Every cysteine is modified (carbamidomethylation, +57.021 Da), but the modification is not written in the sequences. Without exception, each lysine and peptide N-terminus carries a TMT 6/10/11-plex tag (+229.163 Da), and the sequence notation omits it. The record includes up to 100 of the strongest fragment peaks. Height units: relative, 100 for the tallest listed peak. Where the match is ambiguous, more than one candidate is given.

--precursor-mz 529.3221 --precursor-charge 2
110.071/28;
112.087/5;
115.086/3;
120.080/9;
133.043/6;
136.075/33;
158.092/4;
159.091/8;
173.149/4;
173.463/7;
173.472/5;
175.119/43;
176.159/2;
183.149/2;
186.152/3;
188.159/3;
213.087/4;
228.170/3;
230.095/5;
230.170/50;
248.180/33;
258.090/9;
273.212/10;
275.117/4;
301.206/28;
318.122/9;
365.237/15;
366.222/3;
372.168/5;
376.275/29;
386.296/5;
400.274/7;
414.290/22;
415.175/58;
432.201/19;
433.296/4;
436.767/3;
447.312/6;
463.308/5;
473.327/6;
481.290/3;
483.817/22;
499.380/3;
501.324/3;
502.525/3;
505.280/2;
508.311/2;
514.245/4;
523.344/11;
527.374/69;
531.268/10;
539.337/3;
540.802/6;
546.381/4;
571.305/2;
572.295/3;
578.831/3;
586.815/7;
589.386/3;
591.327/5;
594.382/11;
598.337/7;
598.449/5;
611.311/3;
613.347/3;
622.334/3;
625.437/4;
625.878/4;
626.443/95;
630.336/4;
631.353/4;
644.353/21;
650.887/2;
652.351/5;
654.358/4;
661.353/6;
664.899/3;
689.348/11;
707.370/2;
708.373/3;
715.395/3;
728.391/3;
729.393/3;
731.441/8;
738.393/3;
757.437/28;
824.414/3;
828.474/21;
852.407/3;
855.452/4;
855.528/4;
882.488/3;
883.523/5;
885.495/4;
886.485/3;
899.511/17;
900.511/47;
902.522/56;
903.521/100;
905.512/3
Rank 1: ALLVPCR
Est. probability: 0.98
Calculated mass: 1056.6317 Da; Intensity explained: 42%; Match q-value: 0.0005; Neutral mass: 1056.630 Da
Fragment annotation:
112.087 → imm R-NH3
133.043 → imm C(cam)
158.092 → y_1-NH3+
175.119 → y_1+
230.170 → whole tag
273.212 → a_1+
301.206 → b_1+
318.122 → y_2-NH3+
386.296 → a_2+
414.290 → b_2+
415.175 → y_3-NH3+
432.201 → y_3+
499.380 → a_3+
514.245 → y_4-NH3+
527.374 → b_3+
531.268 → y_4+
598.449 → a_4+
626.443 → b_4+
644.353 → y_5+
757.437 → y_6+
855.528 → a_6+
883.523 → b_6+

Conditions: The sample analysed here came from Thermochaetoides thermophila. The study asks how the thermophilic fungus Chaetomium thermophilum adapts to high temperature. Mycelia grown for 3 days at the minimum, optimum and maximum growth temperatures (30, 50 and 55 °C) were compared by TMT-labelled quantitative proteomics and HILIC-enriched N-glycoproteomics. Sample details: strain: CGMCC 3.17990; material: mycelium; medium: CCM medium; time: 3 days growth; temperature: 30, 50 and 55 °C mixed in one TMT set; fraction: 18. The digestion used trypsin. MS instrument: Q Exactive Plus | fragmentation: HCD.